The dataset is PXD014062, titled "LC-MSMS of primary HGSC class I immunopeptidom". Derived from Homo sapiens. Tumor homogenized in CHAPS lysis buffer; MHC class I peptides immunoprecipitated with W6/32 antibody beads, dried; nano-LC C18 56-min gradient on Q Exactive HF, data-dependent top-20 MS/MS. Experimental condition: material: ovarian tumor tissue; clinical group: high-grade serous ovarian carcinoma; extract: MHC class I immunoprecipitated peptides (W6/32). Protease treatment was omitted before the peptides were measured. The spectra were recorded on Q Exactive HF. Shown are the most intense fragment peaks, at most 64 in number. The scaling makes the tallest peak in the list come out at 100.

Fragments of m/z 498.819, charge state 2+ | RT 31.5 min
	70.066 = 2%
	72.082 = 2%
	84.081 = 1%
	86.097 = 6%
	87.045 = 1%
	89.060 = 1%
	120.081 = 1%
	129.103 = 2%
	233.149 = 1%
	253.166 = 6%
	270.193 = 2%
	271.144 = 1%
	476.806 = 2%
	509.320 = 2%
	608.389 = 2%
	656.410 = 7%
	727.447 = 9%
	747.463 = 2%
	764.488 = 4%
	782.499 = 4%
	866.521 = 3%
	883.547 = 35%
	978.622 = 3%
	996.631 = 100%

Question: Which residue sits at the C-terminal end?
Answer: L/I = leucine or isoleucine.

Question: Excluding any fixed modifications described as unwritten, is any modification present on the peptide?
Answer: Negative.

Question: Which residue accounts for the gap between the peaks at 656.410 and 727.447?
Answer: The gap comes to 71.037. The residue that fits is alanine (A), residue mass 71.037.

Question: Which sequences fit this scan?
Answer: IRAPAVRTL - 99%

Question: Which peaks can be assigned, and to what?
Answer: 996.631 -> prec, 883.547 -> y8, 727.447 -> y7, 656.410 -> y6, 86.097 -> L/I immonium, 253.166 -> b2-NH3, 764.488 -> b7, 866.521 -> y8-NH3, 72.082 -> V immonium, 608.389 -> b6, 270.193 -> b2, 747.463 -> b7-NH3, 509.320 -> b5, 70.066 -> P immonium, 233.149 -> y2

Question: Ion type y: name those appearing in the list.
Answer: y2, y6, y7 and y8.

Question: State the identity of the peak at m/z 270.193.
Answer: The annotation at m/z 270.193 is b2, which stands for the first 2 residues (IR), charge 1+.

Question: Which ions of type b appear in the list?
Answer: b2, b5, b6 and b7.